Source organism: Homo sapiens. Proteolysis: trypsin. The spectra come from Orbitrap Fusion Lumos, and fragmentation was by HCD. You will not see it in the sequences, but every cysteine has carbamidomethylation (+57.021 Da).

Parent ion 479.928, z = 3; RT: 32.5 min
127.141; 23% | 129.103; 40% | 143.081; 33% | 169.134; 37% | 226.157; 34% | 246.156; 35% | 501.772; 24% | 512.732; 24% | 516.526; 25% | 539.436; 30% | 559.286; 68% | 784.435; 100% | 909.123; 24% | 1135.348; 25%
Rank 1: AAVESPVPKPSEAR
Match probability: 90%
Modified residues: none | Chemical formula: C62H104N18O21 | Matched intensity: 52% | Cleavages seen: 4 of 13 | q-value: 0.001 | Protein match: Transmembrane protein 102 (TMEM102, Q8N9M5) | Residues: 242-255
Annotation: 246.156 [y2] | 559.286 [y5] | 784.435 [y7] | 143.081 [b2] | 226.157 [internal PK]